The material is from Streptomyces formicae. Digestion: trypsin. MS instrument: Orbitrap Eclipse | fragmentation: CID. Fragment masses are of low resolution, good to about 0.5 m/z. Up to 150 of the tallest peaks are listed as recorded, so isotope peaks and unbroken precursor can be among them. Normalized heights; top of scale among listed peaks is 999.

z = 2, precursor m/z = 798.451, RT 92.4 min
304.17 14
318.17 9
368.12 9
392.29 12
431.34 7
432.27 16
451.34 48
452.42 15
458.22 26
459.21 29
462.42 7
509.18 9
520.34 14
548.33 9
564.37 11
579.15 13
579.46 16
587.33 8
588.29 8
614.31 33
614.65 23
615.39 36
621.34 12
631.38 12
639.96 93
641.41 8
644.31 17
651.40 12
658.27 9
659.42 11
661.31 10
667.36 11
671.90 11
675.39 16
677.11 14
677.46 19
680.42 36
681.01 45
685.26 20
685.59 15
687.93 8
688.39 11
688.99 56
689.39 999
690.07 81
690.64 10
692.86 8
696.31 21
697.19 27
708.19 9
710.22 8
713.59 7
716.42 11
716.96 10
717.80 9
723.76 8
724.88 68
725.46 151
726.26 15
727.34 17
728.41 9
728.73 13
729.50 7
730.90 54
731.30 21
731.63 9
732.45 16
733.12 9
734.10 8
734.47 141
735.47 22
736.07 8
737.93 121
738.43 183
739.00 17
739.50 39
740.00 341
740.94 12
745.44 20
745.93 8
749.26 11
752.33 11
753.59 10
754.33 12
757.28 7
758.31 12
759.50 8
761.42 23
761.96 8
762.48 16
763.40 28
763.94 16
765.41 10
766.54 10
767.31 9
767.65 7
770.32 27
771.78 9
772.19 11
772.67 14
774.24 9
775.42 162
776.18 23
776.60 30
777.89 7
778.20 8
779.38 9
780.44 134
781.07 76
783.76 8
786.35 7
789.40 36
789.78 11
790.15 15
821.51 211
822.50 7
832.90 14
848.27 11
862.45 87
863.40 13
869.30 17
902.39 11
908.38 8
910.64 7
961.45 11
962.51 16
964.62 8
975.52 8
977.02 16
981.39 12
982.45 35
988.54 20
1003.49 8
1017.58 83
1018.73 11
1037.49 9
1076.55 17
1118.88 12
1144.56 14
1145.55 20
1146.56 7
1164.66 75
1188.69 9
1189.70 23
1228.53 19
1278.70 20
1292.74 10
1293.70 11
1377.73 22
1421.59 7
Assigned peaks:
mz,ion
775.42,y7
862.45,y8 +S
734.47,b5
821.51,b6 +S
1017.58,b8 +PV
1164.66,b9 +F
1377.73,b11 +NV
789.40,parent-H2O 2+
735.47,b5 isotope
822.50,b6 isotope
863.40,y8 isotope
1018.73,b8 isotope
Candidate sequences:
1. [TMTpro]-SGATLSPVFNVTV (0.99)
Mods: a TMTpro tag on the N-terminus
Calculated mass: 1594.8891 Da
Explained intensity: 17%
Backbone bonds with an ion: 5 of 12
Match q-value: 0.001
Protein match: Uncharacterized protein (KY5_3090, A0A291Q967)
Residues the ladder does not order: S1-L5, P7-V8, N10-V11, T12-V13